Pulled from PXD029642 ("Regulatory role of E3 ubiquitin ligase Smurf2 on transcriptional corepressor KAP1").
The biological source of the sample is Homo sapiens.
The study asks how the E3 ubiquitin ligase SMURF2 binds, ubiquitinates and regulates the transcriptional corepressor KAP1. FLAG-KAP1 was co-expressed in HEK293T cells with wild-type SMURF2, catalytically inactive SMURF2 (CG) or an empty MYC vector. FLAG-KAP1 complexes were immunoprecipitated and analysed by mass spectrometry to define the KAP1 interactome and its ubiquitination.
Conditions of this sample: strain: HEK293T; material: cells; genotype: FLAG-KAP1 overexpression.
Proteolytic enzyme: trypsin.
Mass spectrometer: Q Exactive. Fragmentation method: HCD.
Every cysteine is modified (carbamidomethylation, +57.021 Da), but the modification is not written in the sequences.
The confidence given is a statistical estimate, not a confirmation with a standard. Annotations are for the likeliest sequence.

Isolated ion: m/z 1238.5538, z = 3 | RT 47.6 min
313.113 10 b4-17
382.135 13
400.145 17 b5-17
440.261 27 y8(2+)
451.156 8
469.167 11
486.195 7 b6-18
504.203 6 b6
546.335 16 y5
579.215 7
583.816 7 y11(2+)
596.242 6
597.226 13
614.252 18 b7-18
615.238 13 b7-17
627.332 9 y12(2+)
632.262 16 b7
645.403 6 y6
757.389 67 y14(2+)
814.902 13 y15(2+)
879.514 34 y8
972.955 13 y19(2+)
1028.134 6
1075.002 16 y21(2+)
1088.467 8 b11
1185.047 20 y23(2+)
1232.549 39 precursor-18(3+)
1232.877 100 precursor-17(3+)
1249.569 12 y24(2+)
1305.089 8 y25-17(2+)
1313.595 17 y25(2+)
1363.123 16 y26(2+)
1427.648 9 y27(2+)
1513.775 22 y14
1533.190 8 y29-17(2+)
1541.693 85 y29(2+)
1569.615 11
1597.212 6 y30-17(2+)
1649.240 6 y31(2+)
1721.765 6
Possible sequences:
1. QGSGSSQPMEVQEGYGFGSGDDPYSSAEPHVSGVKR (strong, 90%)
PTMs: none
Molecular formula: C156H233N45O59S
Precursor mass error: +1.6 ppm
Bond coverage: 17 of 35
Organism: Homo sapiens
Observed mass: 3712.640 Da
Residues whose order the peaks leave open: Q1-S5, P8-M9, G14-Y15, G16-F17, G18-D21, P23-Y24, S26-E28, P29-H30, S32-R36